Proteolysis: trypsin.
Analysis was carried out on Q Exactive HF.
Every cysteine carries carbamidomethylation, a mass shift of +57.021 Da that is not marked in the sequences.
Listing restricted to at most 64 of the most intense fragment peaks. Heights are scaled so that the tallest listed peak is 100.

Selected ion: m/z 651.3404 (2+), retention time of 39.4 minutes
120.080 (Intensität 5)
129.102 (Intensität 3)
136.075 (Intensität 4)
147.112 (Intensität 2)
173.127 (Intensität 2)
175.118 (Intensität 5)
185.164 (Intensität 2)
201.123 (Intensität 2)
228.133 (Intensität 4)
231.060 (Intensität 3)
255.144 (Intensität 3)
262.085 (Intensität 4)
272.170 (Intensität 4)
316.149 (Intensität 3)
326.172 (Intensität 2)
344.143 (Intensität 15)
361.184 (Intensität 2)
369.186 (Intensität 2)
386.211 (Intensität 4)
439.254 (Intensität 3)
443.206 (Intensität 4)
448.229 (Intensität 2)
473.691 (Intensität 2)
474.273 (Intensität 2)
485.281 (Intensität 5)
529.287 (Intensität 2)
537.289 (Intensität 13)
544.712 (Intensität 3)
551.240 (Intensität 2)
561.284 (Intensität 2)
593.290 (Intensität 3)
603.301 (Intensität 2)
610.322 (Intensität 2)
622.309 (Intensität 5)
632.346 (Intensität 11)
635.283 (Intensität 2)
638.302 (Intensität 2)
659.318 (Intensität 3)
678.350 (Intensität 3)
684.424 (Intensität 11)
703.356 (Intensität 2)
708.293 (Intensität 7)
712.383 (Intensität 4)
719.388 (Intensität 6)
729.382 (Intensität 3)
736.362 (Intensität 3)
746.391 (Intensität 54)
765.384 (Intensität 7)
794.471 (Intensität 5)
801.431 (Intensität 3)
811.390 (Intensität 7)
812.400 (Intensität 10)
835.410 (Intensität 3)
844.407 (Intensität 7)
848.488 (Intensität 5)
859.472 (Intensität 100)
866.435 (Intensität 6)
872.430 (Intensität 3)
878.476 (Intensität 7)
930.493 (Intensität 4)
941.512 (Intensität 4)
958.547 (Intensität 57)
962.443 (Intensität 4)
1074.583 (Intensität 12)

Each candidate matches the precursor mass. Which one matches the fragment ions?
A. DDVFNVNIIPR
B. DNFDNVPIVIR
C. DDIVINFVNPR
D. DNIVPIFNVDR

Option C, DDIVINFVNPR.

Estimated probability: 99%
Peaks accounted for: 175.12 (y1) | 272.17 (y2) | 386.21 (y3) | 485.28 (y4) | 632.35 (y5) | 746.39 (y6) | 859.47 (y7) | 958.55 (y8) | 231.06 (b2) | 344.14 (b3) | 443.21 (b4) | 255.14 (y2-NH3) | 369.19 (y3-NH3) | 941.51 (y8-NH3) | 316.15 (a3) | 228.13 (int IN) | 361.18 (int NFV) | 120.08 (imm. F)